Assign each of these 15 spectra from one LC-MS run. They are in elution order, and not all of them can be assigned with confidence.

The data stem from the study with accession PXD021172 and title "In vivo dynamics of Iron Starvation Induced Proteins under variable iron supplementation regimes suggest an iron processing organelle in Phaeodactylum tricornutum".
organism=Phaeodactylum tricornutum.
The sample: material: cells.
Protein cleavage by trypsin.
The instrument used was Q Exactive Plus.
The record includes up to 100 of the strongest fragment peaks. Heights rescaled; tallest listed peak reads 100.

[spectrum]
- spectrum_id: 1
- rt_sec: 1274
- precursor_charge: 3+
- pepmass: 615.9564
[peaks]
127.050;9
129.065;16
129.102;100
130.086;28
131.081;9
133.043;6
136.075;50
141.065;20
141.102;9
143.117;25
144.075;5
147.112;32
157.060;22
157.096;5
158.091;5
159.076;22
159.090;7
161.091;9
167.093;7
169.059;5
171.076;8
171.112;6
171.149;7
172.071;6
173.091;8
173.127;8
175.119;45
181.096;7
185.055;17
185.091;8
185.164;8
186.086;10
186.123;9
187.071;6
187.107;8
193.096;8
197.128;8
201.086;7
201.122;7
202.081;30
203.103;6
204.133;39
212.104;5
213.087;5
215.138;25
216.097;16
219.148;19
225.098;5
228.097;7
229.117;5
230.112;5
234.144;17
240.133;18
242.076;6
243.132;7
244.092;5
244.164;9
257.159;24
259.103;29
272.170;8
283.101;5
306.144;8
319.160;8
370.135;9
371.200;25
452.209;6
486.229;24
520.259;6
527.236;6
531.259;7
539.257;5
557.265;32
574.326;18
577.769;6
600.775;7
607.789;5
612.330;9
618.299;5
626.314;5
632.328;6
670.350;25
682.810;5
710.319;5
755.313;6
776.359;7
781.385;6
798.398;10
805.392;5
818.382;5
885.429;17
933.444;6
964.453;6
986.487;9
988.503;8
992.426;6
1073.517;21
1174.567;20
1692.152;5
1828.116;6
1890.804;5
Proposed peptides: no reliable match

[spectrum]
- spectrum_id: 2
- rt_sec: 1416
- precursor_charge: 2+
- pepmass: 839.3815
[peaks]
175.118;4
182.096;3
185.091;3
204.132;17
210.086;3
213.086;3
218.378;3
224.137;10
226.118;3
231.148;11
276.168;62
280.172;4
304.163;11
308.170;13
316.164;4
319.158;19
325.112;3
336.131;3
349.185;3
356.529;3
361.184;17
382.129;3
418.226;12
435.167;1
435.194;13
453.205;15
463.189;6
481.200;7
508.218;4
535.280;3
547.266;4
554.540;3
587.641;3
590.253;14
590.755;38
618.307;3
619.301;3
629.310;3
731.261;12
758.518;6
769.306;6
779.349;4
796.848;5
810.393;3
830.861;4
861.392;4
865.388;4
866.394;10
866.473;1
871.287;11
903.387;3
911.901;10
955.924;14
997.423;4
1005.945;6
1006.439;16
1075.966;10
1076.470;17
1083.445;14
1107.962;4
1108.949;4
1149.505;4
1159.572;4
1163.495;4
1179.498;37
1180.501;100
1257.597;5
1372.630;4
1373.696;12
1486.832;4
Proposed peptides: no confident match

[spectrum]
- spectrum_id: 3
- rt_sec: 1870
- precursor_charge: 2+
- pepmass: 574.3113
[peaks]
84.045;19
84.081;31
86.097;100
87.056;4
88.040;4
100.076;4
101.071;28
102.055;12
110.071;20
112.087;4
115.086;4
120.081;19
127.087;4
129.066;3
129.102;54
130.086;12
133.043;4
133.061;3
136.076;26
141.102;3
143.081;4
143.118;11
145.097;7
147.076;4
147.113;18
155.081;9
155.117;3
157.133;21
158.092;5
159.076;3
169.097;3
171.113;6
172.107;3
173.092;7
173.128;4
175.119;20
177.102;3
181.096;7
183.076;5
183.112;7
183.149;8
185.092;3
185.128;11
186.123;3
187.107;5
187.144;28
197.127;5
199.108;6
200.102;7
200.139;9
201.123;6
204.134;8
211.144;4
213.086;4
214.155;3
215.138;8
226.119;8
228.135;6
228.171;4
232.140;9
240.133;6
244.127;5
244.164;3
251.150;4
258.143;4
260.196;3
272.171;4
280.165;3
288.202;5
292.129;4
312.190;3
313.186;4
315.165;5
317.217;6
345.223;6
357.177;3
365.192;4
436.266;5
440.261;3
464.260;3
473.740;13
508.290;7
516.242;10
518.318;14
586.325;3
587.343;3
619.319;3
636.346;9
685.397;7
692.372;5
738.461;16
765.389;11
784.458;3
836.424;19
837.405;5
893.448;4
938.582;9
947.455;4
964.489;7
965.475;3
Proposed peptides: unidentified

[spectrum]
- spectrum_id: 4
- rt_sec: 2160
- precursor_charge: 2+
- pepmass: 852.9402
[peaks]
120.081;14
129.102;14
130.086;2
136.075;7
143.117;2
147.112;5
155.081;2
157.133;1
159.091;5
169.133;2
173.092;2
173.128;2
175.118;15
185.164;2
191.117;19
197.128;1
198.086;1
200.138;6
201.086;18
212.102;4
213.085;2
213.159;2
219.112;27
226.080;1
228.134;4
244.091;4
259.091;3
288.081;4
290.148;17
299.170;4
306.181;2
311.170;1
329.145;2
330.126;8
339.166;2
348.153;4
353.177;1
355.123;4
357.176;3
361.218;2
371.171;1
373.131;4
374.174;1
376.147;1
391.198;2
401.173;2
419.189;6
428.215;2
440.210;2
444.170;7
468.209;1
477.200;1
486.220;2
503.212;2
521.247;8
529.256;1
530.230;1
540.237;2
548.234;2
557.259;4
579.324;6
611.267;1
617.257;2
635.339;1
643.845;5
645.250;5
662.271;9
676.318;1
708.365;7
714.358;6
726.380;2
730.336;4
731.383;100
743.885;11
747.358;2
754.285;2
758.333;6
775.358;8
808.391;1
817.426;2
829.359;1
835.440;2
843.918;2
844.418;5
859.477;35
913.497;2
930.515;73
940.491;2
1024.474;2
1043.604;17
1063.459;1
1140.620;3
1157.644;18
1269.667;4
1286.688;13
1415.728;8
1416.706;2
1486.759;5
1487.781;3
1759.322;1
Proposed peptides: unassigned

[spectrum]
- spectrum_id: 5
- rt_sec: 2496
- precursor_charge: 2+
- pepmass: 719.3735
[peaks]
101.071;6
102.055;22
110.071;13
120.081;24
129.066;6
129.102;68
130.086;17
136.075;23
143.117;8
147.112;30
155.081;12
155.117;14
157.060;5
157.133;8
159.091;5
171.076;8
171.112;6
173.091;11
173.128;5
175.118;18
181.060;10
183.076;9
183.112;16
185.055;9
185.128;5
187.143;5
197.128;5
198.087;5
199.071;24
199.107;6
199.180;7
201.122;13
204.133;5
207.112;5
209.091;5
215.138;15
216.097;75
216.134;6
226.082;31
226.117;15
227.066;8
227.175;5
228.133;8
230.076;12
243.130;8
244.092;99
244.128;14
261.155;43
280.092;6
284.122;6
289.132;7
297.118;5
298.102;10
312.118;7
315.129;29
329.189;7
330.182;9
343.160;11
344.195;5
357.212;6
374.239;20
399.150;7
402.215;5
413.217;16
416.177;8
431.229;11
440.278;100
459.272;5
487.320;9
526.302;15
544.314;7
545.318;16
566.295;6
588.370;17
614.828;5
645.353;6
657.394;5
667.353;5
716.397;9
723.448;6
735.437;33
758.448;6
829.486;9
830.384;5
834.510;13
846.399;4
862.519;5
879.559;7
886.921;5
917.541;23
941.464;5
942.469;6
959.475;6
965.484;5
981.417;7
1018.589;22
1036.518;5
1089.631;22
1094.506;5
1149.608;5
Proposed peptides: unidentified

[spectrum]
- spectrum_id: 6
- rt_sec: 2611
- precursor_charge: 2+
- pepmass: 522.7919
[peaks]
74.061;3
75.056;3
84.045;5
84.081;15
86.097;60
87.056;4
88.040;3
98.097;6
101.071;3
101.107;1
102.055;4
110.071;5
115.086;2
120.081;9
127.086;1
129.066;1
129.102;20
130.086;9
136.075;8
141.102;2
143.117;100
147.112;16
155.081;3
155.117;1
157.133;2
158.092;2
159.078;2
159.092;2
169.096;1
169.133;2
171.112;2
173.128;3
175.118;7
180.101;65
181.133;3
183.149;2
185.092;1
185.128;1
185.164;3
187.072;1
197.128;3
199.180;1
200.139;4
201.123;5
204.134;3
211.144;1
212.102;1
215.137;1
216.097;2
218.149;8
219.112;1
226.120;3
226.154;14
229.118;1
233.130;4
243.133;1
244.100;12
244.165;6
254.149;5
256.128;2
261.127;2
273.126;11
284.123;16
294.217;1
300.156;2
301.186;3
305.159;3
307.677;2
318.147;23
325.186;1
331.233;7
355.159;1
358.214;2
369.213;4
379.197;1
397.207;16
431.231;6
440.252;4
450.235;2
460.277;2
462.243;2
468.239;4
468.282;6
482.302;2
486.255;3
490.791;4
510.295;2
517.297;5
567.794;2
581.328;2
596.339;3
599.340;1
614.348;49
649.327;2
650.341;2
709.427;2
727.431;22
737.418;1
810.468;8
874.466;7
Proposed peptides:
1. M(ox)LVAADPIAK, 0.50
2. none of these, 0.50
Annotation: 84.081 = immonium K-NH3, 86.097 = immonium L/I, 88.040 = immonium D, 101.107 = immonium K, 129.102 = y1-H2O+, 130.086 = y1-NH3+, 147.112 = y1+, 197.128 = b2-CH4SO+, 200.139 = y2-H2O+, 201.123 = y2-NH3+, 218.149 = y2+, 233.130 = a2+, 261.127 = b2+, 284.123 = int ADP, 307.677 = y6++, 331.233 = y3+, 355.159 = int AADP, 397.207 = int ADPI, 431.231 = b4+, 490.791 = precursor-CH4SO++, 596.339 = y6-H2O+, 614.348 = y6+

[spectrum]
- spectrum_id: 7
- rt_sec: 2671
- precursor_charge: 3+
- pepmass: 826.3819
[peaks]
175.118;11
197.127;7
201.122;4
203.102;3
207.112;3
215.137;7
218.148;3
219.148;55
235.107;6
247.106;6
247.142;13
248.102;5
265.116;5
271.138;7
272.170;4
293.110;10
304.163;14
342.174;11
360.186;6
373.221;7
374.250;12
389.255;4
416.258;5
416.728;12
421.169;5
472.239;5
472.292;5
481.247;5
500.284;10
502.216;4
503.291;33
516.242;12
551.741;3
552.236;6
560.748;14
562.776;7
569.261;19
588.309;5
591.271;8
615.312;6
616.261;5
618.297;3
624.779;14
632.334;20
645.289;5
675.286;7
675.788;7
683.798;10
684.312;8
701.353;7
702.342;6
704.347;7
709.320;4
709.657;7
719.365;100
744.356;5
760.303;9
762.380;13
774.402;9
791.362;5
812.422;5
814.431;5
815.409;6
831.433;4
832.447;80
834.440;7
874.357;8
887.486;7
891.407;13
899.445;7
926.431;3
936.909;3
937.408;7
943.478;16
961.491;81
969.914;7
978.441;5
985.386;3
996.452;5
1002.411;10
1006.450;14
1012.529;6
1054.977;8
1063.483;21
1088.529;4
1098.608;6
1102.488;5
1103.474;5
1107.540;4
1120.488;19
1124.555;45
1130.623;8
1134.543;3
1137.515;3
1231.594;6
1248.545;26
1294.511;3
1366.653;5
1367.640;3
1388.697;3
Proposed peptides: no reliable match

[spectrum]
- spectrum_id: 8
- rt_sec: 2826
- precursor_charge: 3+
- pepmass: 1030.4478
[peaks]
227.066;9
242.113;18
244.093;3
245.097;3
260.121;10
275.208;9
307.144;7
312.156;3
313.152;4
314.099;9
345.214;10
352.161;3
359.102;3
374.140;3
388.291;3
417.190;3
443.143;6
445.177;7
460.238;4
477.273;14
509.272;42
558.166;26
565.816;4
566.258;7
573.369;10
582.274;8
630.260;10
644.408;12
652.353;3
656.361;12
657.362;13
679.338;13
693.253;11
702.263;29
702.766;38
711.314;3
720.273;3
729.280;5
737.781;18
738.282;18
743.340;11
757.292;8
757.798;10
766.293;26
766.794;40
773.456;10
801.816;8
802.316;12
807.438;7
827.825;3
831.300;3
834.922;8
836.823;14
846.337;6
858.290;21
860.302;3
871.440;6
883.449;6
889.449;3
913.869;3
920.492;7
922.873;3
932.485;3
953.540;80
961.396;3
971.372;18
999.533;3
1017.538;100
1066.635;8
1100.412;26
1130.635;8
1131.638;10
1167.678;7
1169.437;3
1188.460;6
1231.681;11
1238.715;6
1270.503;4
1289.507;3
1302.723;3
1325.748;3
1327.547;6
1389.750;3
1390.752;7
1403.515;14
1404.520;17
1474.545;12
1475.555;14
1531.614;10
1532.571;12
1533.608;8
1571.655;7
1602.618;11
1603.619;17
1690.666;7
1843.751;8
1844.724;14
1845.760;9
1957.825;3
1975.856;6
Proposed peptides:
1. LYPSYDTDDDEEDGGDATETQQVVLWK, 0.45
2. none of these, 0.55
Annotation: 565.816 = y9++, 644.408 = y5+, 1130.635 = y9+, 1131.638 = y9+ isotope, 1231.681 = y10+, 1302.723 = y11+

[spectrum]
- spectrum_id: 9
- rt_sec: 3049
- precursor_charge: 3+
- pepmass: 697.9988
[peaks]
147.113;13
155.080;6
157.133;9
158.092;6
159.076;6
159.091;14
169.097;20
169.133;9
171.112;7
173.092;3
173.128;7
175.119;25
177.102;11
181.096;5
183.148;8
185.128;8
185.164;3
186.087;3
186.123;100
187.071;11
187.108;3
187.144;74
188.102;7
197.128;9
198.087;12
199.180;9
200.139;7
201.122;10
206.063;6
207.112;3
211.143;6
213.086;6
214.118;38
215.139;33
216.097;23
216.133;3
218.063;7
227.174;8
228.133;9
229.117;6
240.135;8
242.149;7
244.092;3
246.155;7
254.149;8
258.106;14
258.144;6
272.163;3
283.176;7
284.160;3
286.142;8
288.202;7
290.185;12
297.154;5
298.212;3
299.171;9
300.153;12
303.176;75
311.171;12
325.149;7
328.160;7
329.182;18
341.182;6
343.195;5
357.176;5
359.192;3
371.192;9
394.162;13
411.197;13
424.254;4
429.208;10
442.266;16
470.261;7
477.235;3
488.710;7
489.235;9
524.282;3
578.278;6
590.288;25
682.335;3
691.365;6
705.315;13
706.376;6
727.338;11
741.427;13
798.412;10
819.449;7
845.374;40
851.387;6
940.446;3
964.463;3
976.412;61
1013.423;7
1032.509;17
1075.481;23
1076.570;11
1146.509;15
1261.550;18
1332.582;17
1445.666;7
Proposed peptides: not identified

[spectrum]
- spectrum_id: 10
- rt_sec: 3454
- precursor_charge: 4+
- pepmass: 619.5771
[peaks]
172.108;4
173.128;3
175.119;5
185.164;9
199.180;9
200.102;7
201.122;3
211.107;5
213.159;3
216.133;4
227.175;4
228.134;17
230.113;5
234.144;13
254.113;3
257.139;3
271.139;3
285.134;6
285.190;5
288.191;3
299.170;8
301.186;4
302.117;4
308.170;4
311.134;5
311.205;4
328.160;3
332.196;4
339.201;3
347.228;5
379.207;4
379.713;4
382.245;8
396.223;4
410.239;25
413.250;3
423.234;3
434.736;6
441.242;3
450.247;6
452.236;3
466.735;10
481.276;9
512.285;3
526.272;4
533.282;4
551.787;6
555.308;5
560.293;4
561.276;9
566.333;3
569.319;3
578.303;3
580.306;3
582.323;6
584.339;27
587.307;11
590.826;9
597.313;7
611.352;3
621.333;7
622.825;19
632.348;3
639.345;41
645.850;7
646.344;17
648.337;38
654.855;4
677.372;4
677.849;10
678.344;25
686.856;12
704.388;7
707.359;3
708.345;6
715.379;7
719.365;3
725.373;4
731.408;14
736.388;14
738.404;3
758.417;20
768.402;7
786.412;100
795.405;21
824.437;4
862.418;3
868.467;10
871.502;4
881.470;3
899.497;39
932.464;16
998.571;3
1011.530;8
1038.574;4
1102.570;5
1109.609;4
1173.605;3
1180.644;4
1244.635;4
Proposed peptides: no reliable match

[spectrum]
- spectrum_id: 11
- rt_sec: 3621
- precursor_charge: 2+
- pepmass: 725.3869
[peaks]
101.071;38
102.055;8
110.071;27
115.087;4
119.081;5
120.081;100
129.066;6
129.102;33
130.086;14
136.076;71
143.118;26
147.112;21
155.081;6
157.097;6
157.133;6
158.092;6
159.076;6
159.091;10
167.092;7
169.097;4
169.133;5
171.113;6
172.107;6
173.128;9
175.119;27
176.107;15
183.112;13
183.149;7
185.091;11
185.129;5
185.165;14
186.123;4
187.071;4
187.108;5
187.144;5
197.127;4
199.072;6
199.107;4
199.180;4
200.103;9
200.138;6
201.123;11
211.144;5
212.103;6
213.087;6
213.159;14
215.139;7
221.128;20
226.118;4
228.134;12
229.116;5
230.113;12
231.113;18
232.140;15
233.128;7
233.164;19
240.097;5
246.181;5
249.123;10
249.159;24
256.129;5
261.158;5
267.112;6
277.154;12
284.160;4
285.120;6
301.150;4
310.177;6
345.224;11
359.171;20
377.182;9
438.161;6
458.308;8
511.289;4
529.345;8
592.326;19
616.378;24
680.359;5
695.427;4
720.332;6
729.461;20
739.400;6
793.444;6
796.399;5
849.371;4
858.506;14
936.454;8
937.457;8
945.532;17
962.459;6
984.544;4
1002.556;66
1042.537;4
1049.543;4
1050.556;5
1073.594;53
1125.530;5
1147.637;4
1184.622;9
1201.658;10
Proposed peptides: no peptide assigned

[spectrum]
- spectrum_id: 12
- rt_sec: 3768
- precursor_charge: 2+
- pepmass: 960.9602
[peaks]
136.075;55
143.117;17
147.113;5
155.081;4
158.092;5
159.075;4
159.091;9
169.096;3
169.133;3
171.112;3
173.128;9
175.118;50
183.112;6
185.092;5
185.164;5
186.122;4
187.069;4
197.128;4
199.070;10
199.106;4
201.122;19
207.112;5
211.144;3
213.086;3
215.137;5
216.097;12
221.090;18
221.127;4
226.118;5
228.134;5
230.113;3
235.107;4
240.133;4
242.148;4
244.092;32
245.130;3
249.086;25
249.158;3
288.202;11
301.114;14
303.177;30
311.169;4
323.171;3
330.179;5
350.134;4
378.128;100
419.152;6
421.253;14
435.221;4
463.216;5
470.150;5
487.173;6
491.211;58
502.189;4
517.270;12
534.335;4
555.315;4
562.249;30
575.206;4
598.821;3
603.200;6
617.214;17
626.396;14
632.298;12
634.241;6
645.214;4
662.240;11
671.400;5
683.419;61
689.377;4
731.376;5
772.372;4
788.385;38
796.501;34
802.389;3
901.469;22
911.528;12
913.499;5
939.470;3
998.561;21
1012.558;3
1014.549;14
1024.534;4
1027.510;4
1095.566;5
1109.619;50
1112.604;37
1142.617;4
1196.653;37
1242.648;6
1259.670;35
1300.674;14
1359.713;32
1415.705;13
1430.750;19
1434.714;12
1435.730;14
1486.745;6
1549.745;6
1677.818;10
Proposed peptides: no confident match

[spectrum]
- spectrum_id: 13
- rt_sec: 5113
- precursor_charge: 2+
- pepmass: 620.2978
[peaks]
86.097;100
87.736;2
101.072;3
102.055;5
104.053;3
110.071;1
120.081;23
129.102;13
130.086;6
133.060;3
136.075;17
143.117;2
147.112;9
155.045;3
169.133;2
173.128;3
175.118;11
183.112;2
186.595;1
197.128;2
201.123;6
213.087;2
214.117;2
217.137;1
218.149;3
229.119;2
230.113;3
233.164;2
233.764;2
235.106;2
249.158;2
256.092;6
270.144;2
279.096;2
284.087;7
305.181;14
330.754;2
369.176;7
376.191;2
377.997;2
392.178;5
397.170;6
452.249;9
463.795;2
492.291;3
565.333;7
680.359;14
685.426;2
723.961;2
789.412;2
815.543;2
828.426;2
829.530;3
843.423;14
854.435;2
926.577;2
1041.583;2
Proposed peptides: none found

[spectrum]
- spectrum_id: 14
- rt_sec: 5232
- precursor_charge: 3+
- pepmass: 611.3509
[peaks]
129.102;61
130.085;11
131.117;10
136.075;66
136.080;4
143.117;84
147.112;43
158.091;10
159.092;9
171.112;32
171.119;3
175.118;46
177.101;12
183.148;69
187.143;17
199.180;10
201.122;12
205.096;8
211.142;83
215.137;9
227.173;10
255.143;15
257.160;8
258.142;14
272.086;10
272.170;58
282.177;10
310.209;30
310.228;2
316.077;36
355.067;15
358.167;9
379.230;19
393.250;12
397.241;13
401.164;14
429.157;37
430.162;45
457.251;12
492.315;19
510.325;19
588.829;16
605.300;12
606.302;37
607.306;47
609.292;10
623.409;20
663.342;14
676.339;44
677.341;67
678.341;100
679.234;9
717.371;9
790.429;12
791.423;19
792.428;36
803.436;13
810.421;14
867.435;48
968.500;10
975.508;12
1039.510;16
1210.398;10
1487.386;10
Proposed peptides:
1. AVPIVSLLATGFQM(ox)LQK, 0.90
Annotation: 129.102 = y1-H2O+, 130.085 = y1-NH3+, 143.117 = a2+, 147.112 = y1+, 171.112 = b2+, 257.160 = y2-H2O+, 258.142 = y2-NH3+, 663.342 = y5+, 803.436 = y7-CH4SO+, 810.421 = y6+, 867.435 = y7+, 968.500 = y8+, 1039.510 = y9+

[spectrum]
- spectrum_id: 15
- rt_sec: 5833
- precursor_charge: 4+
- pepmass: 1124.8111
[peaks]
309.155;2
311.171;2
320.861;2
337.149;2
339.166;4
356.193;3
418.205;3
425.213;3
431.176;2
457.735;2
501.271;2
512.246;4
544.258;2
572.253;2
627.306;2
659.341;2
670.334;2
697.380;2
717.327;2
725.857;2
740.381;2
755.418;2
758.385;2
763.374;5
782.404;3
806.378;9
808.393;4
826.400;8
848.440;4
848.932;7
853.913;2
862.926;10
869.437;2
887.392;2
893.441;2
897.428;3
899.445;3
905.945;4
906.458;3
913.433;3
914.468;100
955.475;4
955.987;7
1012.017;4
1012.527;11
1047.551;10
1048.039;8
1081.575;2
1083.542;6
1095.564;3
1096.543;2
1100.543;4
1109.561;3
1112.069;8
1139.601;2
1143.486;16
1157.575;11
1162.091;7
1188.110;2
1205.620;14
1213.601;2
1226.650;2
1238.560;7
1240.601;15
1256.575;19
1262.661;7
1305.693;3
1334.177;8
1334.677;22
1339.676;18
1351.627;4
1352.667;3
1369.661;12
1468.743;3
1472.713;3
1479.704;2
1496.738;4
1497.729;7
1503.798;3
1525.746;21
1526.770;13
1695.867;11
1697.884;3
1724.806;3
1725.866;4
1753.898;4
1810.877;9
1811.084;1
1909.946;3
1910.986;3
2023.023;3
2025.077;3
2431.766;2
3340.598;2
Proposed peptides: not identified